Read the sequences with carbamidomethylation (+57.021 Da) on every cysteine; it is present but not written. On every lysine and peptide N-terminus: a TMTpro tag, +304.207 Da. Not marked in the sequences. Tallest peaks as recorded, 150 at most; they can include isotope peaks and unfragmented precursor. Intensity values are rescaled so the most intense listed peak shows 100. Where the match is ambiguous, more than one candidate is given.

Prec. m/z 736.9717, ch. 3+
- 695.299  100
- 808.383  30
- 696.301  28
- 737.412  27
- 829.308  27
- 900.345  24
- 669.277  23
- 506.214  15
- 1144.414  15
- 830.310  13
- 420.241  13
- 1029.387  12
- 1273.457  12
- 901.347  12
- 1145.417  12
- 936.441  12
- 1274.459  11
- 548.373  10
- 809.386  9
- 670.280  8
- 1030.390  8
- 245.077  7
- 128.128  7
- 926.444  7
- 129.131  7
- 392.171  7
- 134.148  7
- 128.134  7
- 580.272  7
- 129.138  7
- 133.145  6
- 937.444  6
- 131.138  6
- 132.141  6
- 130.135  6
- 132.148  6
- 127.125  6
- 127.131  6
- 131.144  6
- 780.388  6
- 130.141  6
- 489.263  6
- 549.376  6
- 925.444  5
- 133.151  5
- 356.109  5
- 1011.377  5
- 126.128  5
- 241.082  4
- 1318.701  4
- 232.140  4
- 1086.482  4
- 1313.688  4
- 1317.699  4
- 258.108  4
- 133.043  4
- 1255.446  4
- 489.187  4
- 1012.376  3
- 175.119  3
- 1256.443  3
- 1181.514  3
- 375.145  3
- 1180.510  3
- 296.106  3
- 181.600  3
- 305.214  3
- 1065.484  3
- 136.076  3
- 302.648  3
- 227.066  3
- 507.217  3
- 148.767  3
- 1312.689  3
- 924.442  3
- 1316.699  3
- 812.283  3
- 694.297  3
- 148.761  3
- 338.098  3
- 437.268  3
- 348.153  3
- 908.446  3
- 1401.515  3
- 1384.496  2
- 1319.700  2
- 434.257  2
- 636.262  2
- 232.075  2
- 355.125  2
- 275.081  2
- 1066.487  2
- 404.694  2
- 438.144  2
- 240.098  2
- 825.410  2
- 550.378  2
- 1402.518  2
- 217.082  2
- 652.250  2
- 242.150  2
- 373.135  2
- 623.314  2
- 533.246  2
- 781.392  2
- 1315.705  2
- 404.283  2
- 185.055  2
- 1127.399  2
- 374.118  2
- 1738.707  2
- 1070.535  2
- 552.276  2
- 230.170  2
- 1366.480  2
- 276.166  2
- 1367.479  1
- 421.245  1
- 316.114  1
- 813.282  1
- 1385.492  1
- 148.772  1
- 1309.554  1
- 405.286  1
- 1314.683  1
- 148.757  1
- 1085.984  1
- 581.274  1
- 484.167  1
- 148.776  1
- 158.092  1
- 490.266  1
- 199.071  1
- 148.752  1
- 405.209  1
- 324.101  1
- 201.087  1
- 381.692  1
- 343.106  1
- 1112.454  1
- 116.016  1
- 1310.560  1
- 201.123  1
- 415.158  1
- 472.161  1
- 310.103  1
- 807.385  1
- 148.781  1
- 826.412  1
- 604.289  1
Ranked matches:
1) DCDLQEDEACYNCGR: very high
Mods: only the fixed ones
Formula: C80[13C]7H134N24[15N]2O35S3
Monoisotopic mass: 2207.8843 Da
Precursor mass error: +4.1 ppm
Intensity explained: 79%
Cleavages seen: 14 of 14
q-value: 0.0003
Residues the ladder does not order: none
Interpreted peaks: b3 = 695.299, b4 = 808.383, b3 isotope = 696.301, y6 = 829.308, y7 = 900.345, y5 = 669.277, y4 = 506.214, y9 = 1144.414, y6 isotope = 830.310, b1 = 420.241, y8 = 1029.387, y10 = 1273.457, y7 isotope = 901.347, y9 isotope = 1145.417, b5 = 936.441, y10 isotope = 1274.459, b4 isotope = 809.386, y5 isotope = 670.280, y8 isotope = 1030.390, int(ED) = 245.077, reporter = 128.128, reporter = 129.131, y3 = 392.171, reporter = 134.148, reporter = 128.134, b2 = 580.272, reporter = 129.138, reporter = 133.145, b5 isotope = 937.444, reporter = 131.138, reporter = 132.141, reporter = 130.135, reporter = 132.148, reporter = 127.125, reporter = 127.131, reporter = 131.144, a4 = 780.388, reporter = 130.141, reporter = 133.151, int(EDE-18) = 356.109, y8-18 = 1011.377, reporter = 126.128, y2 = 232.140, int(QE) = 258.108, C(cam) immonium = 133.043, y10-18 = 1255.446, y4-17 = 489.187, y8-18 isotope = 1012.376, y1 = 175.119, y10-18 isotope = 1256.443, b7 isotope = 1181.514, y3-17 = 375.145, b7 = 1180.510, int(CY-28) = 296.106, whole tag = 305.214, b6 = 1065.484, Y immonium = 136.076, int(ED-18) = 227.066, y4 isotope = 507.217, y6-17 = 812.283, a5 = 908.446, y11 = 1401.515, y11-17 = 1384.496, int(AC) = 232.075, int(QED-18) = 355.125, int(NC) = 275.081, b6 isotope = 1066.487, int(CYN) = 438.144, int(QE-18) = 240.098, y11 isotope = 1402.518, int(ED-28) = 217.082, y5-17 = 652.250, int(LQ) = 242.150, int(QED) = 373.135, a4 isotope = 781.392, int(EDE) = 374.118, a2 = 552.276, b1 isotope = 421.245, int(DEA) = 316.114, y6-17 isotope = 813.282, y11-17 isotope = 1385.492, b8 = 1309.554, b2 isotope = 581.274, y1-17 = 158.092, int(CY) = 324.101, int(EA) = 201.087, b8 isotope = 1310.560, y6^2+ = 415.158

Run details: In terms of species, the sample is from Mus musculus. The sample: multiplex: pooled TMTpro-16plex channels of mixed experimental conditions. Peptides were produced with trypsin as the protease. Measured on Orbitrap Eclipse (HCD).